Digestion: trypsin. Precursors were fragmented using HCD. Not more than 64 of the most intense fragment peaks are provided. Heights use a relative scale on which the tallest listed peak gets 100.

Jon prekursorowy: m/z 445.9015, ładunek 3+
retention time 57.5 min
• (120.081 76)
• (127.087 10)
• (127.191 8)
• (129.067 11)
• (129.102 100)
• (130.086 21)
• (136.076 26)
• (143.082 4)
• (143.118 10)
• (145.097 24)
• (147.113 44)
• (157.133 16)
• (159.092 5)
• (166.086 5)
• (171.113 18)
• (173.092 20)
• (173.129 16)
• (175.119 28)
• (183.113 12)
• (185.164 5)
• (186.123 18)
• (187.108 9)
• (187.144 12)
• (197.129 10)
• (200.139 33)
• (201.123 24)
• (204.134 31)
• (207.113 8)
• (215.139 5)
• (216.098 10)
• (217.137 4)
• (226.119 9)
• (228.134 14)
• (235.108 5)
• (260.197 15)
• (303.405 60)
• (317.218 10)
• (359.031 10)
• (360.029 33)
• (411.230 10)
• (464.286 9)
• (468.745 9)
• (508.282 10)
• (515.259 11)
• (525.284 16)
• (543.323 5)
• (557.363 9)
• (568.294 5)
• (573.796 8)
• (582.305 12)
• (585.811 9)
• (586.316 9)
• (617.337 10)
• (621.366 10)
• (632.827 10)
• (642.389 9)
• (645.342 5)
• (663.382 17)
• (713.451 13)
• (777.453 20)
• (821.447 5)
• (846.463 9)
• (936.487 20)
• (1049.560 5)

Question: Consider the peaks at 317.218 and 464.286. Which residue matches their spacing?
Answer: The residue mass of phenylalanine (F) is 147.068, which matches the gap of 147.068.

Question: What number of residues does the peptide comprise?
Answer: 12 residues.

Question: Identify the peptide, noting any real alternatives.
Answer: ATNLDNKDFLGK (confidence 99%)

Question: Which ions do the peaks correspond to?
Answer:
129.10 y1-H2O
120.08 imm(F)
147.11 y1
204.13 y2
145.10 a2
130.09 y1-NH3
173.09 b2
186.12 y2-H2O
525.28 y9²⁺
582.31 y10²⁺
317.22 y3
411.23 y7²⁺
632.83 y11²⁺
187.11 y2-NH3
468.75 y8²⁺
464.29 y4
573.80 y10-NH3²⁺
821.45 y7
1049.56 y9

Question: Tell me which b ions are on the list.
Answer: b2.

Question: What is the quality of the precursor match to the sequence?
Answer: Error -0.3 ppm vs. calculated m/z 445.9016.

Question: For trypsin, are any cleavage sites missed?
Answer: 1, on the C-terminal side of K7.

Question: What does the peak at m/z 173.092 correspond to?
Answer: m/z 173.092, ion b2, the first 2 residues (AT), charge 1+.